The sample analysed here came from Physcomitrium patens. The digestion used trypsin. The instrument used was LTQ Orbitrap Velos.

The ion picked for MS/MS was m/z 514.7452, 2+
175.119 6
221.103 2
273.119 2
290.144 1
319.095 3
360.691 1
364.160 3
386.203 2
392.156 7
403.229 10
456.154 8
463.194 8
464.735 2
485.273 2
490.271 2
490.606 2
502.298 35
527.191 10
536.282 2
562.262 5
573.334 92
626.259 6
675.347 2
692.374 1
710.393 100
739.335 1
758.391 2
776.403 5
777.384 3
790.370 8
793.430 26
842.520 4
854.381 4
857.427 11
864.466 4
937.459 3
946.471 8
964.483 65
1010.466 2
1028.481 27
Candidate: [+42.0106]-M[+15.9949]AEHVLDR
Probability correct: 65%
Alternatives: [+42.0106]-M[+15.9949]EAHVLDR 30%
Precursor neutral mass: 1027.476 Da
Ions assigned for the first candidate: {"y4+": 502.30, "prec+": 1028.48, "y3+": 403.23, "b4+": 527.19, "b7-CH4SO+": 790.37, "b4-CH4SO+": 463.19, "b5+": 626.26, "y1+": 175.12, "b5-CH4SO+": 562.26, "y4-NH3+": 485.27, "y3-NH3+": 386.20, "b6-CH4SO+": 675.35, "y2-NH3+": 273.12, "y2+": 290.14}